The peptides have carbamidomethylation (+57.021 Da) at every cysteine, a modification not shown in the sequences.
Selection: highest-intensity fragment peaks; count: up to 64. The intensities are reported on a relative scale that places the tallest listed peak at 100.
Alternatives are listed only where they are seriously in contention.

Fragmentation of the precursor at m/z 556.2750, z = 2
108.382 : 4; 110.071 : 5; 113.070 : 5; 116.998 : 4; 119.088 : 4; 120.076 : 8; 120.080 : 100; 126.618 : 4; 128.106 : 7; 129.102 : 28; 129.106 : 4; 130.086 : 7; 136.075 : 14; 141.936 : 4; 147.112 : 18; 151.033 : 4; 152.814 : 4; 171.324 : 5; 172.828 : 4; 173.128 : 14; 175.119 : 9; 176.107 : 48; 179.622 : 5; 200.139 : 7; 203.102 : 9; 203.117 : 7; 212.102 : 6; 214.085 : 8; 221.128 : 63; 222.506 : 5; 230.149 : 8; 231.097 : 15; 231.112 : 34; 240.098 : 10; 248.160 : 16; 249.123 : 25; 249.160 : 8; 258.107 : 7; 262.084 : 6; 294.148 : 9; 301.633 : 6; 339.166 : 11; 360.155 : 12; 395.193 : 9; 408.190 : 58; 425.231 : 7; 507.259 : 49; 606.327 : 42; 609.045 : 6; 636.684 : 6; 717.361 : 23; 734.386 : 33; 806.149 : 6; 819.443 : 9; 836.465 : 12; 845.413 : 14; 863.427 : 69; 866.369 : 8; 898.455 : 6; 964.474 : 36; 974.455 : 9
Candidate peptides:
  FTEQVVCTK (0.99)
Modified residues: only the fixed ones
Formula: C48H78N12O16S
Precursor mass error: -2.2 ppm
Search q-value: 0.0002
Protein: Cell division protein FtsQ (Fjoh_1812, A5FIW9)
Location: 232-240
Matched peaks: 120.080 -> imm. F; 129.102 -> y1-18; 130.086 -> y1-17; 147.112 -> y1; 203.102 -> int. TE-28; 221.128 -> a2; 230.149 -> y2-18; 231.097 -> int. TE; 231.112 -> b2-18; 240.098 -> int. EQ-18; 248.160 -> y2; 249.123 -> b2; 258.107 -> int. EQ; 262.084 -> int. CT; 360.155 -> b3-18; 408.190 -> y3; 507.259 -> y4; 606.327 -> y5; 717.361 -> y6-17; 734.386 -> y6; 845.413 -> y7-18; 863.427 -> y7; 964.474 -> y8

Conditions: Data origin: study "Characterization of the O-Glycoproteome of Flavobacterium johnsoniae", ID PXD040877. The sample analysed here came from Flavobacterium johnsoniae UW101. Sample details: strain: UW101; extract: SDS-PAGE gel bands, trypsin digest. Proteins were proteolysed with trypsin. Source instrument: Orbitrap Fusion Lumos.